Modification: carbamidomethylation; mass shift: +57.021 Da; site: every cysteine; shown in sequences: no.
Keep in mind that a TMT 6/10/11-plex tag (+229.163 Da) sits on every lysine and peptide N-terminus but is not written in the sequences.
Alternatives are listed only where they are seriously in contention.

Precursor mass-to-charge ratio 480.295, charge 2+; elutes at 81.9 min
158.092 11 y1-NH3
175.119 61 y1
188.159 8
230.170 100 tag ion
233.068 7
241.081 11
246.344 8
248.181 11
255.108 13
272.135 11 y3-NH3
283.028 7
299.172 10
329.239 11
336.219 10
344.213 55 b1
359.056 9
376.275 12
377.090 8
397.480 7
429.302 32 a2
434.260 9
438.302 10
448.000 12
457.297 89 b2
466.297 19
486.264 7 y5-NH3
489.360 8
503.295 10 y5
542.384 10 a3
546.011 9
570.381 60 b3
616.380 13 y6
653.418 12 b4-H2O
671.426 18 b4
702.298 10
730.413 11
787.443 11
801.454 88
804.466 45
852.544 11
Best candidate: NILTGGR
Chance of being right: 95%
Competing matches: nothing close
Molecular formula: C38[13C]4H75N12[15N]O12 | Calculated mass: 958.5763 Da | Residues whose order the peaks leave open: none

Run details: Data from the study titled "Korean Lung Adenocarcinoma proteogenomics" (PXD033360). Material from Homo sapiens was analysed. Sample details: material: lung tissue; clinical group: never-smoker lung adenocarcinoma without EGFR or ALK alteration; extract: tryptic peptides, high-pH reversed-phase fraction, global proteome; fraction: 12. The digestion used trypsin. Data were collected with HCD fragmentation on Q Exactive.